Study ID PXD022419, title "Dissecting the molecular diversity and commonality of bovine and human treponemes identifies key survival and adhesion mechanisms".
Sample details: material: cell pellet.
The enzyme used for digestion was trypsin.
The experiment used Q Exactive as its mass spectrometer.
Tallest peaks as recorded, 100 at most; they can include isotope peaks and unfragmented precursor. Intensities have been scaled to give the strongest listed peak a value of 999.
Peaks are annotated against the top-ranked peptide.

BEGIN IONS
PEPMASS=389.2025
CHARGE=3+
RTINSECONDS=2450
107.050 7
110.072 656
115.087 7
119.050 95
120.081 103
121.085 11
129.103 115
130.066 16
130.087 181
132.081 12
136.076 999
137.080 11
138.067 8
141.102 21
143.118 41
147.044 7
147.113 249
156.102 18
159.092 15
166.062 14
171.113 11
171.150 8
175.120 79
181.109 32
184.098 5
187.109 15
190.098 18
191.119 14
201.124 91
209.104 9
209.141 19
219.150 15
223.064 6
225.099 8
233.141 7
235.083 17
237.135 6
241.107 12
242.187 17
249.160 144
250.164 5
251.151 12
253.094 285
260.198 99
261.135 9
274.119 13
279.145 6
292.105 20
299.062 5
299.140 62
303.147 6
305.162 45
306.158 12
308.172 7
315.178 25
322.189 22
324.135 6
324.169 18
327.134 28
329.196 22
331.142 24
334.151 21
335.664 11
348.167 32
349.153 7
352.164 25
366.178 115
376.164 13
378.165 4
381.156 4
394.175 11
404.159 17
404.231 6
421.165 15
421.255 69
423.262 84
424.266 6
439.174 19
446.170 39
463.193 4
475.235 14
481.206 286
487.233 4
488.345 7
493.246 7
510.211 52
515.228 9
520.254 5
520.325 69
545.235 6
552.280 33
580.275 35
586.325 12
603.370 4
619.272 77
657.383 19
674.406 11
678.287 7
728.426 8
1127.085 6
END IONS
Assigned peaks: 136.08: immonium Y | 110.07: immonium H | 481.21: b4 | 147.11: y1 | 130.09: y1-NH3 | 366.18: b3 | 129.10: y1-H2O | 260.20: y2 | 201.12: a2 | 423.26: y3 | 299.14: internal YY-CO | 580.28: b5 | 552.28: a5 | 348.17: b3-H2O | 327.13: internal YY | 352.16: internal HDV | 242.19: y2-H2O | 251.15: internal IH | 586.33: y4 | 241.11: b4++ | 137.08: immonium Y M+1 | 515.23: internal HDVY | 424.27: y3 M+1 | 463.19: b4-H2O | 378.17: internal DVY
Possible sequences:
1. DIHDVYYIK 70%
2. DIHDVYYLK 25%
Measured neutral mass: 1164.586 Da
Probable co-eluting peptide: HDWAHVVFR (3+), giving 175.12: y1 | 253.09: b2 | 322.19: y2 | 421.26: y3 | 439.17: b3 | 510.21: b4 | 520.33: y4 | 657.38: y5 | 728.43: y6